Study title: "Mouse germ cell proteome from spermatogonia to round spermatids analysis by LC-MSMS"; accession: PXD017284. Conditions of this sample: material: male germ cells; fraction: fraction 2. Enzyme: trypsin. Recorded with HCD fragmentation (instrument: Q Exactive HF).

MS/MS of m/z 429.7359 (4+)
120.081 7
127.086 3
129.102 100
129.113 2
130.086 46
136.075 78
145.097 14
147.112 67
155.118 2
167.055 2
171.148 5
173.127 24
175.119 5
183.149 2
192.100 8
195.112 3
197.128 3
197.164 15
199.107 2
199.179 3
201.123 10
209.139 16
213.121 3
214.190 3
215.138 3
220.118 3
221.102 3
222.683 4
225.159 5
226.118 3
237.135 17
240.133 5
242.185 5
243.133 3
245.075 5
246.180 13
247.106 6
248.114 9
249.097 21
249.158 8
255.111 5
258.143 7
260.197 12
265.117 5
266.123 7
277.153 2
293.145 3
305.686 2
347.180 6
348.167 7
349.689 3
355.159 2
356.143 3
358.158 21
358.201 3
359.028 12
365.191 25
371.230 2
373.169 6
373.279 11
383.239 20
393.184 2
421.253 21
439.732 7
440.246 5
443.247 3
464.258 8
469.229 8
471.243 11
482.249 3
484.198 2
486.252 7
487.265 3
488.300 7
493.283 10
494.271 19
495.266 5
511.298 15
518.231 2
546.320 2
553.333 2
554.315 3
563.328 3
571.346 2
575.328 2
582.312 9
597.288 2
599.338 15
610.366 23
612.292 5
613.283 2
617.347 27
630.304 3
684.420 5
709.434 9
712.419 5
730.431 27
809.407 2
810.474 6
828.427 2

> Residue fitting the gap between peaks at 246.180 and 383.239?
Gap 137.059: histidine (H), residue mass 137.059.

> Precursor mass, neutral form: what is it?
1714.914 Da, obtained as 4 × (m/z − 1.00728).

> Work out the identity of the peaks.
147.112 y1 +K
246.180 y2 +V
383.239 y3 +H
511.298 y4 +Q
610.366 y5 +V
305.686 y5(2+)
709.434 y6 +V
810.474 y7 +T
258.143 b2 +KE
373.169 b3 +D
630.304 b5 +KE
129.102 y1-H2O
130.086 y1-NH3
493.283 y4-H2O
494.271 y4-NH3
599.338 y10-H2O(2+)
240.133 b2-H2O
355.159 b3-H2O
356.143 b3-NH3
612.292 b5-H2O
613.283 b5-NH3
365.191 internal-VQH
464.258 internal-VVQH
136.075 immonium Y

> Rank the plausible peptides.
- KEDKELYTVVQHVK, probability 99%
Probable co-eluting peptide: KIEDLIK, charge 2, m/z 429.77; its peaks: b2 242.185, y2 260.197, b3 371.230, y3 373.279, b4 486.252, y5 617.347, b6 712.419, y6 730.431